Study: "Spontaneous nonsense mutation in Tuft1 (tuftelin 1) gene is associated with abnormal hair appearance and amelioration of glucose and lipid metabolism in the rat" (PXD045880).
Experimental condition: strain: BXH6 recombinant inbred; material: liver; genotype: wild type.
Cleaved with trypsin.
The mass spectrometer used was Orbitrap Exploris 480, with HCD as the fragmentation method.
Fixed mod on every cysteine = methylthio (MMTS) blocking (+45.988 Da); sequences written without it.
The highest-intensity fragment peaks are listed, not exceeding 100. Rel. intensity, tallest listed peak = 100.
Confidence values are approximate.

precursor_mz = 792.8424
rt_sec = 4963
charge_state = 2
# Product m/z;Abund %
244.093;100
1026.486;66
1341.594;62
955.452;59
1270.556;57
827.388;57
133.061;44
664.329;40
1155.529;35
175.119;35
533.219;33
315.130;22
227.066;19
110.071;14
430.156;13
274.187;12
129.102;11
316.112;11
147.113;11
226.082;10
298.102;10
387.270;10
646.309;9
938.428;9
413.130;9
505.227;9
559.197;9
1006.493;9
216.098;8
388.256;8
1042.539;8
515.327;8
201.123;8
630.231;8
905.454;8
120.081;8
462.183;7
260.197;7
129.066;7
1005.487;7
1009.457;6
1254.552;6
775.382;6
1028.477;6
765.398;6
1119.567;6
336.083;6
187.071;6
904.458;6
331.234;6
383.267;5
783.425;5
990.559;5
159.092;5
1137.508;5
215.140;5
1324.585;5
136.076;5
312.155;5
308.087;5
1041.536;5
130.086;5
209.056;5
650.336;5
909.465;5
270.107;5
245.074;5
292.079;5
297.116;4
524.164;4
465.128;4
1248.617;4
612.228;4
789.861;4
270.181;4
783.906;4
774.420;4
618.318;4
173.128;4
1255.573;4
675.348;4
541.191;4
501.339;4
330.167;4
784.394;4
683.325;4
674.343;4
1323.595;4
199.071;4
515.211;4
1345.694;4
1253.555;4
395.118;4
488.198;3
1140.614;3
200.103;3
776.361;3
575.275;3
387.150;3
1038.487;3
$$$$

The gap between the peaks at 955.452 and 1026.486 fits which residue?
Difference 71.034, in line with alanine (A) (residue mass 71.037).

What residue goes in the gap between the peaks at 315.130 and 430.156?
For a gap of 115.026, the match is aspartate (D), with residue mass 115.027.

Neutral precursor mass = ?
Taking the proton mass 1.00728 off the m/z and then multiplying by 2 gives 1583.670 Da.

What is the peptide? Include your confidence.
{"DQADEAQYCQLVR": 0.99}

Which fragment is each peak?
136.076 = Imm-Y | 175.119 = y(1) | 187.071 = internal-AD | 200.103 = internal-QA | 216.098 = a(2) | 226.082 = b(2)-18 | 227.066 = b(2)-17 | 244.093 = b(2) | 245.074 = internal-DE | 274.187 = y(2) | 297.116 = b(3)-18 | 298.102 = b(3)-17 | 315.130 = b(3) | 316.112 = internal-ADE | 387.150 = internal-ADEA | 387.270 = y(3) | 413.130 = b(4)-17 | 430.156 = b(4) | 515.327 = y(4) | 541.191 = b(5)-18 | 559.197 = b(5) | 612.228 = b(6)-18 | 630.231 = b(6) | 664.329 = y(5) | 827.388 = y(6) | 938.428 = y(7)-17 | 955.452 = y(7) | 1009.457 = y(8)-17 | 1026.486 = y(8) | 1137.508 = y(9)-18 | 1155.529 = y(9) | 1270.556 = y(10) | 1341.594 = y(11)

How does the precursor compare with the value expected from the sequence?
The mass error is -0.4 ppm, as the calculated m/z is 792.8427.